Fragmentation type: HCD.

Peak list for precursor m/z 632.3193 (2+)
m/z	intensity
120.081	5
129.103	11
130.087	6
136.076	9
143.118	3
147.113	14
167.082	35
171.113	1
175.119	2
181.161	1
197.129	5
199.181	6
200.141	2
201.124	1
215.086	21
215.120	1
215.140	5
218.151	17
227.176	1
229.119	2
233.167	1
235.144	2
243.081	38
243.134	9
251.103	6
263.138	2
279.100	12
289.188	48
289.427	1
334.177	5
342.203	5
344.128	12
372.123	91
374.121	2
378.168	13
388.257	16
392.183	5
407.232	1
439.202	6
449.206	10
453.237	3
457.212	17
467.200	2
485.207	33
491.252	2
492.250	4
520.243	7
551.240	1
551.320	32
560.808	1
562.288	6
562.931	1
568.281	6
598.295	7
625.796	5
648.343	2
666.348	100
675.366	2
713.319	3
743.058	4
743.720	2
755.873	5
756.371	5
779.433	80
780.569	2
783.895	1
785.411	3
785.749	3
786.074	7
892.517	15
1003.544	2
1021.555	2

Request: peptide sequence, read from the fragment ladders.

The precursor's neutral mass is 1262.624 Da, given m/z 632.3193 and charge 2+.

Reading the y ions from the C-terminus, with water plus a proton (19.018) as the start:
y1 147.113: +128.095 = K
y2 218.151: +71.038 = A
y3 289.188: +71.037 = A
y4 388.257: +99.069 = V
y5 551.320: +163.063 = Y
y6 666.348: +115.028 = D
y7 779.433: +113.085 = L/I
y8 892.517: +113.084 = L/I
y9 1021.555: +129.038 = E
From the end of the y ladder to the whole peptide (MH+): 242.08 = an unresolved gap

b ladder as read from the N-terminus, with a proton (1.007) as the base:
b(n) 243.081: +242.074 = an unresolved gap
b(n) 372.123: +129.042 = E
b(n) 485.207: +113.084 = L/I
b(n) 598.295: +113.088 = L/I
b(n) 713.319: +115.024 = D

The steps fix [242.074]ELLDYVAAK, where a mass stands for residues that they leave open. L stands for leucine or isoleucine, which have the same mass.

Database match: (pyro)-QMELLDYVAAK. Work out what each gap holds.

242.074 = (pyro)-QM (calculated 242.073)
The peptide's calculated mass is 1262.622 Da.

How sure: very high, 99%
What each peak is: y6 666.348; b3 372.123; y7 779.433; y3 289.188; b2 243.081; b4 485.207; y5 551.320; a2 215.086; y2 218.151; a4 457.212; y4 388.257; y8 892.517; y1 147.113; int DYV 378.168; a3 344.128; int DY 279.100; y1-H2O 129.103; int DYVA 449.206; int EL 243.134; immonium Y 136.076; b5 598.295; y1-NH3 130.087; int LL-CO 199.181; int DY-CO 251.103; int LDY 392.183; int YVA 334.177; int EL-CO 215.140; int LLD 342.203; int VA-CO 143.118; b6 713.319; int LD 229.119; int LDYV 491.252; int YV 263.138; int YV-CO 235.144; y2-H2O 200.141; y9 1021.555; b4-H2O 467.200; y9-H2O 1003.544; y6-H2O 648.343; y2-NH3 201.124; int LL 227.176; int VA 171.113